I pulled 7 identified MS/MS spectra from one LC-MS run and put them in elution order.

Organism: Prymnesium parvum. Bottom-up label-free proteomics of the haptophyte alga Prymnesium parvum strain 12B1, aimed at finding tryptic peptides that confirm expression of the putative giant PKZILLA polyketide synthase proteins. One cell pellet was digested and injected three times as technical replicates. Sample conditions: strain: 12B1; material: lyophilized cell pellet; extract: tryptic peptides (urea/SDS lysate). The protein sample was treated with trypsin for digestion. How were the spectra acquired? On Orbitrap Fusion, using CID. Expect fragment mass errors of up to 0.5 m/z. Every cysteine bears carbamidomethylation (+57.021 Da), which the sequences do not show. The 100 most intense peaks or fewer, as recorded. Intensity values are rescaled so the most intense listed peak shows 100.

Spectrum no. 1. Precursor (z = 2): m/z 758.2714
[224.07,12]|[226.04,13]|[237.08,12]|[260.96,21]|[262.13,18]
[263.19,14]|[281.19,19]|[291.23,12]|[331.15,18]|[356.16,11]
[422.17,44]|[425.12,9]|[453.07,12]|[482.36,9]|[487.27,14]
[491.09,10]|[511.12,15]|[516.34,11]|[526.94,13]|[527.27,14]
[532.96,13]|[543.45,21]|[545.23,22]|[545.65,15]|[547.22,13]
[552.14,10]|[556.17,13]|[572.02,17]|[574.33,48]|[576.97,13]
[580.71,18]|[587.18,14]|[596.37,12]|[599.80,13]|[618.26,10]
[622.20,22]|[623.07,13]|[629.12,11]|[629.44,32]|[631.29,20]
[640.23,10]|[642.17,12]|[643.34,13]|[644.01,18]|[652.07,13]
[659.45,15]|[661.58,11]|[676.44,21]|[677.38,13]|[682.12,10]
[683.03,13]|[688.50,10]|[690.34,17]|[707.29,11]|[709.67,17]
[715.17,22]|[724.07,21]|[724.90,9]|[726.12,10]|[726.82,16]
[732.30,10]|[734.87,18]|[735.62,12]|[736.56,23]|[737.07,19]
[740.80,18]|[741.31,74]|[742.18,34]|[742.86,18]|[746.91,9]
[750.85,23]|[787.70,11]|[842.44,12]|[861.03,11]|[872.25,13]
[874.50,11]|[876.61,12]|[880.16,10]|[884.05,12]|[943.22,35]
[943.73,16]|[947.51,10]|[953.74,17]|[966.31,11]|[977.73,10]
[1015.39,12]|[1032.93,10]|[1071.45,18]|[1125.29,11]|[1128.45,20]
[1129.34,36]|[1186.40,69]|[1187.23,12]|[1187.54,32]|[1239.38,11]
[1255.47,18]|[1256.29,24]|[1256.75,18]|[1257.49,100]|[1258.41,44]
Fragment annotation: {"422.17": "y3", "622.20": "y5", "1071.45": "y8", "1128.45": "y9", "1256.29": "y11", "331.15": "b3", "574.33": "b6"}
Peptide matches:
1. VCAGGECCAECSR	highly likely, 90%
Taxon: Prymnesium parvum; Measured neutral mass: 1514.528 Da

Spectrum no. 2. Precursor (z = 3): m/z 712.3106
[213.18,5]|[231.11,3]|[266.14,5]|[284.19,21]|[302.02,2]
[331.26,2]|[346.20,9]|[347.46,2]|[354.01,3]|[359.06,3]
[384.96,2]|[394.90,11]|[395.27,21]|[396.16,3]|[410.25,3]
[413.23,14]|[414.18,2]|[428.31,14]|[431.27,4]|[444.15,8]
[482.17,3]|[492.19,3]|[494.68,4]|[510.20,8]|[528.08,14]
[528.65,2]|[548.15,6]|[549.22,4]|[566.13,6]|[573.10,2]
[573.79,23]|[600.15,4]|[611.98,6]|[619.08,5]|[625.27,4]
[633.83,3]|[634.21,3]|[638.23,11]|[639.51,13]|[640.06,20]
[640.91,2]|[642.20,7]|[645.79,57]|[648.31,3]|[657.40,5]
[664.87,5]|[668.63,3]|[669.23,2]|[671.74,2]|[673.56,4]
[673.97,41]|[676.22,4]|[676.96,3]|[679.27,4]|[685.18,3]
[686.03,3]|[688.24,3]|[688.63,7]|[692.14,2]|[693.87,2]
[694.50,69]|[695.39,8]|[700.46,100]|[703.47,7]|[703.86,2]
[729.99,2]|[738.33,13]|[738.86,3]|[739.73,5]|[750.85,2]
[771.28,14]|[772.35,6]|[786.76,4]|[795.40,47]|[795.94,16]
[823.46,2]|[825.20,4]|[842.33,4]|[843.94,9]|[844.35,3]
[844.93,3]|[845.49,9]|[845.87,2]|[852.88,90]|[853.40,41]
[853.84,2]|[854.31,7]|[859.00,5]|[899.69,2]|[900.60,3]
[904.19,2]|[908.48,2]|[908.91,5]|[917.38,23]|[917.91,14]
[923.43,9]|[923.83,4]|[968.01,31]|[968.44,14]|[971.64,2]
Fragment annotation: {"444.15": "y4", "573.79": "y11^2", "638.23": "y12^2", "673.97": "y13^2", "738.33": "y14^2", "795.40": "y15^2", "852.88": "y16^2", "917.38": "y17^2", "968.01": "y18^2", "645.79": "y18^3", "431.27": "b4", "395.27": "b7^2", "843.94": "y16-18^2", "284.19": "b3-18", "413.23": "b4-18", "528.08": "b5-18", "771.28": "b7-18", "414.18": "b4-18 13C"}
Peptide matches:
1. EATEDNEAEASSEEAKPAEK	almost certain, 99%
Taxon: Prymnesium parvum; Measured neutral mass: 2133.910 Da

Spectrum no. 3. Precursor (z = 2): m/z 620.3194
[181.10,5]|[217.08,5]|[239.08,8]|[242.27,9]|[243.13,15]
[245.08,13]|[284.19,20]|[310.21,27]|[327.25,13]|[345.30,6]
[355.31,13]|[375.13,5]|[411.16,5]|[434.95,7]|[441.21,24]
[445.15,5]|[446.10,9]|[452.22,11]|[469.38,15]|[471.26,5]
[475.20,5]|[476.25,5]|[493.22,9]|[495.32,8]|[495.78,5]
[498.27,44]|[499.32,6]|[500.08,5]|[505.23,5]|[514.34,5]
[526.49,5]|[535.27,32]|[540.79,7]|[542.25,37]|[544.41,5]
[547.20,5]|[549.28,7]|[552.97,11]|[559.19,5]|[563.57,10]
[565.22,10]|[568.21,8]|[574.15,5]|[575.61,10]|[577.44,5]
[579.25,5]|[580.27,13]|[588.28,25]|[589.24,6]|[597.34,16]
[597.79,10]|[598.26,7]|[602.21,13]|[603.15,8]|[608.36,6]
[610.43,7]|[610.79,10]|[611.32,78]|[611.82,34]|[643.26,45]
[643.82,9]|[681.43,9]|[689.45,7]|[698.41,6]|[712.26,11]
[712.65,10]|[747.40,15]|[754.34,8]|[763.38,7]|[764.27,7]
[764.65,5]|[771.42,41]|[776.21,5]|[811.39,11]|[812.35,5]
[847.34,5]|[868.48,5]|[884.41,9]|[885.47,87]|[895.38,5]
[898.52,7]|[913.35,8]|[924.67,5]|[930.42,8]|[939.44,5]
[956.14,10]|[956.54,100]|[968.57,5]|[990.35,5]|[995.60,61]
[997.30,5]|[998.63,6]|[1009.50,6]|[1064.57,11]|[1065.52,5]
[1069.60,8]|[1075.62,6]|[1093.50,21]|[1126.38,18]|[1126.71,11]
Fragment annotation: {"310.21": "y2", "441.21": "y3", "542.25": "y4", "643.26": "y5", "771.42": "y6", "885.47": "y7", "956.54": "y8", "1069.60": "y9", "535.27": "y9^2", "1126.71": "y10", "284.19": "b3", "355.31": "b4", "469.38": "b5", "597.34": "b6", "698.41": "b7", "930.42": "b9", "1093.50": "b10", "754.34": "y6-17", "868.48": "y7-17", "939.44": "y8-17", "452.22": "b5-17", "579.25": "b6-18", "580.27": "b6-17", "681.43": "b7-17", "913.35": "b9-17", "1075.62": "b10-18", "327.25": "a4", "611.32": "precursor-18^2"}
Peptide matches:
1. IGIANQTTMYK	almost certain, 99%
Taxon: Prymnesium parvum; Measured neutral mass: 1238.624 Da

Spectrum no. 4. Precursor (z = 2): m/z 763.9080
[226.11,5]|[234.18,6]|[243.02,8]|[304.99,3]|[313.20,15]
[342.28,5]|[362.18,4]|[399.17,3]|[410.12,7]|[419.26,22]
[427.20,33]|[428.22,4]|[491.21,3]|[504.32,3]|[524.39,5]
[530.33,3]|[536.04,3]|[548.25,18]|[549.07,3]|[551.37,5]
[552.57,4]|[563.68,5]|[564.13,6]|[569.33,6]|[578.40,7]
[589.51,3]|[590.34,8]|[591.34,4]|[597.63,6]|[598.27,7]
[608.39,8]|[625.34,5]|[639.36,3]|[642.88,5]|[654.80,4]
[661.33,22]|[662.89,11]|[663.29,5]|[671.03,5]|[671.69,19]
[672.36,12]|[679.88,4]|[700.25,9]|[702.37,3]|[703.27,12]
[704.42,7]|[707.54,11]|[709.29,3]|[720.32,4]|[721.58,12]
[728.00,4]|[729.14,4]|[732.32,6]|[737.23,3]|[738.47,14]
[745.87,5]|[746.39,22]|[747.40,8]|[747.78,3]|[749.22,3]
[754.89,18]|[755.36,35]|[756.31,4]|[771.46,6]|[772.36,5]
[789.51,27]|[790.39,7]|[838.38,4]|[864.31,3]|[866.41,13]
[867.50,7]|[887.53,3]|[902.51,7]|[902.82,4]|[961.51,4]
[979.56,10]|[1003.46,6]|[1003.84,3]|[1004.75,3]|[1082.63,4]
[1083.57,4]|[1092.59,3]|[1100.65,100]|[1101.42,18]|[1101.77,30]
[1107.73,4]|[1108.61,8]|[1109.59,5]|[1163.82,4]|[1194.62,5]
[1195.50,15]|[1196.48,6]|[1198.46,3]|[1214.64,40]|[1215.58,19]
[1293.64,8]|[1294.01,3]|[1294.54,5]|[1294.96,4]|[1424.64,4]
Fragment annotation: {"234.18": "y2", "362.18": "y3", "419.26": "y4", "548.25": "y5", "661.33": "y6", "789.51": "y7", "902.51": "y8", "1003.46": "y9", "1100.65": "y10", "1214.64": "y11", "707.54": "y13^2", "313.20": "b3", "427.20": "b4", "524.39": "b5", "625.34": "b6", "738.47": "b7", "866.41": "b8", "979.56": "b9", "1108.61": "b10", "1293.64": "b12", "530.33": "y5-18", "771.46": "y7-18", "1082.63": "y10-18", "662.89": "y12-18^2", "410.12": "b4-17", "608.39": "b6-17", "720.32": "b7-18", "961.51": "b9-18", "399.17": "a4", "755.36": "precursor-18^2", "428.22": "b4 13C", "549.07": "y5 13C", "790.39": "y7 13C", "867.50": "b8 13C", "1109.59": "b10 13C", "1215.58": "y11 13C"}
Peptide matches:
1. LAQNPTLQLEGQSK	almost certain, 99%
Taxon: Prymnesium parvum; Measured neutral mass: 1525.801 Da

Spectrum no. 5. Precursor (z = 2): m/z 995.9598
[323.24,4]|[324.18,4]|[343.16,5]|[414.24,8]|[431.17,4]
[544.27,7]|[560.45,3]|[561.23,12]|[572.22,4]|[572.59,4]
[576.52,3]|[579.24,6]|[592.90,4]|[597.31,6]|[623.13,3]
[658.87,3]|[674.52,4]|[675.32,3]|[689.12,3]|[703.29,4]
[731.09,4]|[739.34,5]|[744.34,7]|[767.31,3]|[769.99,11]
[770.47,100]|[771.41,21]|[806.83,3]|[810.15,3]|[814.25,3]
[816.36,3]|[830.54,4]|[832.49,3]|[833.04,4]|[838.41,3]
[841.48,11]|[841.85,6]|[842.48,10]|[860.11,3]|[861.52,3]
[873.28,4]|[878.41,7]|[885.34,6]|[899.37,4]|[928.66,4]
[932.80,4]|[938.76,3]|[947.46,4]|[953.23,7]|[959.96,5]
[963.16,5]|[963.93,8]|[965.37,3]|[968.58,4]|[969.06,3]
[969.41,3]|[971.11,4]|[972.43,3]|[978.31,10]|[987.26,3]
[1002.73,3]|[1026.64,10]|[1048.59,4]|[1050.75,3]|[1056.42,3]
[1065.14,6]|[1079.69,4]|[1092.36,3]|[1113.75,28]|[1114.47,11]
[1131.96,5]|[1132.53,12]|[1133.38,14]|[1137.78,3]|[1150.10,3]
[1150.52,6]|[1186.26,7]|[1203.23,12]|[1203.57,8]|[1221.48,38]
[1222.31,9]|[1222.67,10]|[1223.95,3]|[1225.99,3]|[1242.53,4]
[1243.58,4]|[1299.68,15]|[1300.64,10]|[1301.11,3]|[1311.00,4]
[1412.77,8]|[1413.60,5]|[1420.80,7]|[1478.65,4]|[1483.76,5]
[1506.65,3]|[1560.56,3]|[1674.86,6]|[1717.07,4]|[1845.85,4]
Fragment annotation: {"544.27": "y5", "770.47": "y7", "841.48": "y8", "1026.64": "y10", "1113.75": "y11", "1299.68": "y13", "1412.77": "y14", "579.24": "b5", "878.41": "b8", "965.37": "b9", "1150.52": "b11", "1221.48": "b12", "1674.86": "b16", "343.16": "b3-18", "561.23": "b5-18", "947.46": "b9-18", "1132.53": "b11-18", "1133.38": "b11-17", "1203.57": "b12-18", "414.24": "y4-17 or b4-18", "771.41": "y7 13C", "1222.31": "b12 13C", "1300.64": "y13 13C", "1413.60": "y14 13C"}
Peptide matches:
1. EACAM(ox)LGESNAAPELNAVK	almost certain, 99%
Measured neutral mass: 1989.905 Da

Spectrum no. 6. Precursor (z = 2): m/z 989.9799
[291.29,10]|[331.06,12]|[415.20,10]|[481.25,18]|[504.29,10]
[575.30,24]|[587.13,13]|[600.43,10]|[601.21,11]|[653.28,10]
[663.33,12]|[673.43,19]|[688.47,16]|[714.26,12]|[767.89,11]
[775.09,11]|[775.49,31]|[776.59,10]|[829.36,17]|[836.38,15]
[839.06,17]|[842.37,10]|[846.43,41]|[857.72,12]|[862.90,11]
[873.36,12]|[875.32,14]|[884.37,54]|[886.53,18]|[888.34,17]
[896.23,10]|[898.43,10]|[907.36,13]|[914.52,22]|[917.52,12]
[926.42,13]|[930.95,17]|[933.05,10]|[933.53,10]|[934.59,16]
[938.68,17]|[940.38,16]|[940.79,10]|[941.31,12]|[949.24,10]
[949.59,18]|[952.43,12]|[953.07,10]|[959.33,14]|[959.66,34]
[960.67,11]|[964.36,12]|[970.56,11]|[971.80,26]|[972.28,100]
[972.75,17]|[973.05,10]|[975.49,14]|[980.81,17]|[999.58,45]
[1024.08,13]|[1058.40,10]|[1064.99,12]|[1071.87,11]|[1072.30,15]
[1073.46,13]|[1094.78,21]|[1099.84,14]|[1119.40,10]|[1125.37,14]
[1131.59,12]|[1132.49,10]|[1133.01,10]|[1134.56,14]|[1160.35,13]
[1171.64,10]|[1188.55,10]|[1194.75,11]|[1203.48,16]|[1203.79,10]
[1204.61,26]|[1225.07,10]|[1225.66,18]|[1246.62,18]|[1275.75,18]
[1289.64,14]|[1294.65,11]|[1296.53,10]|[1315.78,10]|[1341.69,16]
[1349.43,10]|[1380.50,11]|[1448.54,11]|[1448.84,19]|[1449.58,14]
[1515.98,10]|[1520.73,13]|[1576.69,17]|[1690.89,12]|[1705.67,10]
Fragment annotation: {"504.29": "y4", "575.30": "y5", "688.47": "y6", "775.49": "y7", "846.43": "y8", "959.66": "y9", "1246.62": "y12", "1448.84": "y14", "1576.69": "y15", "1204.61": "b12", "1690.89": "y16-17", "601.21": "b6-17", "776.59": "y7 13C", "960.67": "y9 13C"}
Peptide matches:
1. AAEMQSDSTVLASLAEVEK	almost certain, 99%
Taxon: Prymnesium parvum; Measured neutral mass: 1977.945 Da

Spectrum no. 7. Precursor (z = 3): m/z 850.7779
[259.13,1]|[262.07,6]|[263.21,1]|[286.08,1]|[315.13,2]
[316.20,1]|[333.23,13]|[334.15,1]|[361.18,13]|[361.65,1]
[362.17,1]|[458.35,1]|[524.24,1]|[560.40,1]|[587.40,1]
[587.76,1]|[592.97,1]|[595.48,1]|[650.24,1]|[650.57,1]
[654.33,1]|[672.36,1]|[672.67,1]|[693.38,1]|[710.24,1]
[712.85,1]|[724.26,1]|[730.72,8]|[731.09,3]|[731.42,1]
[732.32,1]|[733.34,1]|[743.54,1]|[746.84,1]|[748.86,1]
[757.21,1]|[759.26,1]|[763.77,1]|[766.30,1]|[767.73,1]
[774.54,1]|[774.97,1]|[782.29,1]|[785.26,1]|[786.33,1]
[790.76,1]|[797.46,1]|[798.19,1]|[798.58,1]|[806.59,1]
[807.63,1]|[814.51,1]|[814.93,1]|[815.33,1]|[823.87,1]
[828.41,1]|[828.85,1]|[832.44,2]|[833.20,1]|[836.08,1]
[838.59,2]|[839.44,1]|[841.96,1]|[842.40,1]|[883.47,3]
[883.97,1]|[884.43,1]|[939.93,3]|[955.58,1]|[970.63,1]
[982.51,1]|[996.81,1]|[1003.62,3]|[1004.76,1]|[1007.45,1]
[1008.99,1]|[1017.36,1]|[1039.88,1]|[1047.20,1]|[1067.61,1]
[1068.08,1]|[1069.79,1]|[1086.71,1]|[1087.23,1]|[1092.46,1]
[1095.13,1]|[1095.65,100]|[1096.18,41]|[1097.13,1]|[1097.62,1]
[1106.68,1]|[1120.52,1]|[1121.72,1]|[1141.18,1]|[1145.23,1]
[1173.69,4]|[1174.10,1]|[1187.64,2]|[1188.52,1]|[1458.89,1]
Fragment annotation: {"1003.62": "y10", "883.47": "y17^2", "939.93": "y18^2", "1095.65": "y21^2", "730.72": "y21^3", "1173.69": "y23^2", "262.07": "b3", "361.18": "b4", "333.23": "a4", "1004.76": "y10 13C"}
Peptide matches:
1. GFGVPTLIAVHPENDPYGVGLAQAK	highly likely, 90%
Taxon: Prymnesium parvum; Measured neutral mass: 2549.312 Da